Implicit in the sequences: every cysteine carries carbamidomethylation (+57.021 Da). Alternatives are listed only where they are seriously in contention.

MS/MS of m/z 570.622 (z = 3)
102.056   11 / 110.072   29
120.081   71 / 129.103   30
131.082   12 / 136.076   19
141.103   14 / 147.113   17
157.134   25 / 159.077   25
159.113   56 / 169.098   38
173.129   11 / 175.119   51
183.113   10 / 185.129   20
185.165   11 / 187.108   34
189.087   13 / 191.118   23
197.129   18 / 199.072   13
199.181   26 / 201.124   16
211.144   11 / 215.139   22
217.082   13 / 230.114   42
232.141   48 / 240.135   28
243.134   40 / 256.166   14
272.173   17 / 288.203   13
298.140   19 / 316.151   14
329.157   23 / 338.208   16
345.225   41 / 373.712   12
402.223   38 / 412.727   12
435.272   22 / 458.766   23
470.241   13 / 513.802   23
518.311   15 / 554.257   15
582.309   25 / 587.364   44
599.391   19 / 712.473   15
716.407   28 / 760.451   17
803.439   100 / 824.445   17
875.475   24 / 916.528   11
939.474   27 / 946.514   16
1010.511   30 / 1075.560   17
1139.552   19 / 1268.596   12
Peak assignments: 102.056: immonium E | 120.081: immonium F | 159.113: a2 | 169.098: b2-H2O | 175.119: y1 | 187.108: b2 | 230.114: int(SAA) | 240.135: b3-H2O | 256.166: int(AAL) | 288.203: y2 | 412.727: y5^2 | 435.272: y3 | 470.241: y6^2 | 518.311: y4-CH4SO | 582.309: y4 | 760.451: y5-CH4SO | 824.445: y5 | 875.475: y6-CH4SO | 939.474: y6 | 946.514: y7-CH4SO | 1010.511: y7 | 1075.560: y8-CH4SO | 1139.552: y8 | 1268.596: y9
Putative peptide: VSAALEEADK(gg)M(ox)FLR - near certain, 99%
Modifications: a diglycine remnant of ubiquitin on K10 and oxidation on M11; Chemical formula: C73H120N20O25S; Calculated monoisotopic mass: 1708.8454 Da; Matched intensity: 40%; Cleavages seen: 10 of 13; Protein match: EP300-interacting inhibitor of differentiation 1 (EID1, Q9Y6B2); Organism: Homo sapiens; Neutral mass: 1708.844 Da; Residues the ladder does not order: V1-S2, A3-L5

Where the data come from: Taxonomy: Homo sapiens. The study develops a data-independent acquisition workflow for antibody-enriched diGly (ubiquitin remnant) peptides and applies it to TNF signaling and the circadian ubiquitinome in human cell lines. Experimental condition: strain: U2OS; material: cells; treatment: MG132 (proteasome inhibitor); dose: 10 µM; time: 4 h; medium: DMEM with 10% fetal bovine serum; extract: diGly (K-ε-GG) antibody enrichment; fraction: pool P1. Digestion: trypsin. Note that the data were acquired on Q Exactive with HCD fragmentation.